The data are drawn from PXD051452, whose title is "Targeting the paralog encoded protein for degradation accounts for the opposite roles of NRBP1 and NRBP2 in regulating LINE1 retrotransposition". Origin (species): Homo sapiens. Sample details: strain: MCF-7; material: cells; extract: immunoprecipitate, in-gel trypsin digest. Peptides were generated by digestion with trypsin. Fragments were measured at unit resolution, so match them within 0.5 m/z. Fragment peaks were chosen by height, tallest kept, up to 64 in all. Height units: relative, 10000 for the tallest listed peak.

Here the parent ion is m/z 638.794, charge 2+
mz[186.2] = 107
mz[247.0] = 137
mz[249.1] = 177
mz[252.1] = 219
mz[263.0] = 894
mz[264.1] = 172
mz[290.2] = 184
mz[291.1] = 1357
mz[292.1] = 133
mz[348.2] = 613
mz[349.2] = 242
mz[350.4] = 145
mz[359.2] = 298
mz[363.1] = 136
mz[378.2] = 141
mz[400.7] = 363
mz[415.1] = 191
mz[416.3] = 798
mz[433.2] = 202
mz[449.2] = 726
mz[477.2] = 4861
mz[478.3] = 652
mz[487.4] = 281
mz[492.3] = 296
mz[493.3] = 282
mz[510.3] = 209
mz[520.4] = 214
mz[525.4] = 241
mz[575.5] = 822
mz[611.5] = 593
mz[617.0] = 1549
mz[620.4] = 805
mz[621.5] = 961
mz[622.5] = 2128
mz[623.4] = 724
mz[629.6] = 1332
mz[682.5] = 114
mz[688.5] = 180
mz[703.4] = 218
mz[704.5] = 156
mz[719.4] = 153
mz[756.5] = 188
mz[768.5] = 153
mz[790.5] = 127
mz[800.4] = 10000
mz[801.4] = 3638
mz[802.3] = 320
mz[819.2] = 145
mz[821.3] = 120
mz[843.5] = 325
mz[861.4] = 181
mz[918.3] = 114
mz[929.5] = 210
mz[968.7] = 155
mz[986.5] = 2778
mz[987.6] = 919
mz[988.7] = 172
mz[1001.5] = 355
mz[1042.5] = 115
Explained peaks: 263.0 -> a2; 291.1 -> b2; 348.2 -> b3; 359.2 -> y3; 400.7 -> y8^2; 416.3 -> y4; 449.2 -> a4; 477.2 -> b4; 478.3 -> b4 isotope; 487.4 -> y5; 575.5 -> y11^2; 629.6 -> prec-18^2; 800.4 -> y8; 801.4 -> y8 isotope; 843.5 -> b8-18; 861.4 -> b8; 929.5 -> y9; 986.5 -> y10; 987.6 -> y10 isotope
Shortlist:
- [+26.0157]-TYGEPESAGPSR	85%
Mods: an acetaldehyde adduct on the N-terminus
Explained intensity: 71%
Bond coverage: 7 of 11
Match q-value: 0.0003
Source protein: Emerin (EMD, P50402)
Protein positions: 104-115
Residues whose order the peaks leave open: P5-S7, P10-R12